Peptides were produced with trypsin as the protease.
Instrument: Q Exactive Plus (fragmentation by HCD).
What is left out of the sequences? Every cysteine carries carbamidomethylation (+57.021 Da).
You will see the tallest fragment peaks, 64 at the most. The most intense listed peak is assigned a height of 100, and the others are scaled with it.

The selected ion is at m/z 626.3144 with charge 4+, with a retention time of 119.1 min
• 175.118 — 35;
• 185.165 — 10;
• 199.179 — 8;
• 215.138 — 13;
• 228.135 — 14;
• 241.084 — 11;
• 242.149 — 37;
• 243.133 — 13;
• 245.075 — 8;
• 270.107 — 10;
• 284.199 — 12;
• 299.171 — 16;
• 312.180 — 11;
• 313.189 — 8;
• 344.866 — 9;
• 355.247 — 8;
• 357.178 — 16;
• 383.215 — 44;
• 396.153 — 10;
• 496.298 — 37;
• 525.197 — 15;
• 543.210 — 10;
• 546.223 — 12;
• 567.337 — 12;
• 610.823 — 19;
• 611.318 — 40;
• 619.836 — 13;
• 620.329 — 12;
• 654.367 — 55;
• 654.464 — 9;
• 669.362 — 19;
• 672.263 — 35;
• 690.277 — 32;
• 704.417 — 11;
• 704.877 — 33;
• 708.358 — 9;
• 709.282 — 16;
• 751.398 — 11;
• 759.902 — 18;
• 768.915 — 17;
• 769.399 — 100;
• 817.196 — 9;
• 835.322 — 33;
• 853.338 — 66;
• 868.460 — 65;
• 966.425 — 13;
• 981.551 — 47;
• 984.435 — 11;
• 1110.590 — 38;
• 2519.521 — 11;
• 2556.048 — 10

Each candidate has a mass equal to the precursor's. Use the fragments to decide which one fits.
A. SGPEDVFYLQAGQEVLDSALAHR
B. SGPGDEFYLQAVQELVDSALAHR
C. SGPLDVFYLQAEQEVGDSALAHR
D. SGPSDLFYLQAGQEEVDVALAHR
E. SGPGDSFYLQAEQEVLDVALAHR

B fits best. Counting the matched b and y ions gives 10 for A, 18 for B, 7 for C, 5 for D and 5 for E.

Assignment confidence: 99%
Assignments: 175.118 (y1) | 312.180 (y2) | 383.215 (y3) | 496.298 (y4) | 567.337 (y5) | 654.367 (y6) | 769.399 (y7) | 868.460 (y8) | 981.551 (y9) | 1110.590 (y10) | 619.836 (y11++) | 669.362 (y12++) | 704.877 (y13++) | 768.915 (y14++) | 543.210 (b6) | 690.277 (b7) | 853.338 (b8) | 966.425 (b9) | 751.398 (y7-H2O) | 610.823 (y11-H2O++) | 611.318 (y11-NH3++) | 759.902 (y14-H2O++) | 396.153 (b5-H2O) | 525.197 (b6-H2O) | 672.263 (b7-H2O) | 835.322 (b8-H2O) | 215.138 (int. EL-CO) | 228.135 (int. VQ) | 242.149 (int. LQ) | 243.133 (int. EL) | 245.075 (int. DE) | 270.107 (int. PGD) | 299.171 (int. QAV) | 313.189 (int. LQA) | 357.178 (int. VQE) | 546.223 (int. PGDEF) | 709.282 (int. PGDEFY)